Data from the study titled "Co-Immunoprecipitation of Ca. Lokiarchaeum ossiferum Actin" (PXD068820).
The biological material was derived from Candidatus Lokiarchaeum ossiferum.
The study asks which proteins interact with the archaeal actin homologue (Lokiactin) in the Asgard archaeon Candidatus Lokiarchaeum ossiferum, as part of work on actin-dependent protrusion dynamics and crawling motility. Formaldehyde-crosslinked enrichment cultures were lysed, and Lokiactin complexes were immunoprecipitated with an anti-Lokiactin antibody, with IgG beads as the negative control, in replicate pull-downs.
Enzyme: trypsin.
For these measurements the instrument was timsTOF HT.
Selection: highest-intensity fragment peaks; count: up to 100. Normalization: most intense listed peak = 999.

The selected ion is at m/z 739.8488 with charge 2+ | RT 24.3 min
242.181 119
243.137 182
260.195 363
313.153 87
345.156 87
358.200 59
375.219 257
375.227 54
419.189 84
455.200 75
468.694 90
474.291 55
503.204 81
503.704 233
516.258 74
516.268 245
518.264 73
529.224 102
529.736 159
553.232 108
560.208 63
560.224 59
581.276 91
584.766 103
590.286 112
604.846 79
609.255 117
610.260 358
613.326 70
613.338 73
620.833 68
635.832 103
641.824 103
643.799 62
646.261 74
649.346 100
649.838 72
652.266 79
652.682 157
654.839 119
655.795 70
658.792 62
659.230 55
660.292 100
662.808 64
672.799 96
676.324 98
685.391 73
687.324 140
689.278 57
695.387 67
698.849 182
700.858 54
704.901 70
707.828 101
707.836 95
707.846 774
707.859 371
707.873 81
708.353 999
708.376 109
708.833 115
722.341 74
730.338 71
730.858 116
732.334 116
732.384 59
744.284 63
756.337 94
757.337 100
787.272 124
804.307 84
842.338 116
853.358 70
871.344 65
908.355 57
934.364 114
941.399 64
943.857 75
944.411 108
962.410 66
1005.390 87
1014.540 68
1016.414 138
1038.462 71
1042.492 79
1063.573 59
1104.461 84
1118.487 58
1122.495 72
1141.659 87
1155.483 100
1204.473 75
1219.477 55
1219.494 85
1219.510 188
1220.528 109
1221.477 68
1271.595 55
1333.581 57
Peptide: RVC[Carbamidomethyl]PM[Oxidation]C[Carbamidomethyl]NAVDIK
Probability correct: 0.90
Modifications: carbamidomethylation on C3, oxidation on M5 and carbamidomethylation on C6
Elemental formula: C59H103N19O19S3
Calculated monoisotopic mass: 1477.6840 Da
Mass error: -0.6 ppm
Matched intensity: 26%
Precursor neutral mass: 1477.683 Da
Order not shown by the fragments: R1-M5, C6-N7, I11-K12
Fragment assignments:
y2 +IK	260.195
y3 +D	375.219
y4 +V	474.291
b5	660.292
b7 +C[Carbamidomethyl]N	934.364
b8^2 +A	503.204
b9 +V	1104.461
b10 +D	1219.494
y3-17	358.200
b8-64	941.399
parent-64^2	707.846
parent-64^2 13C	708.353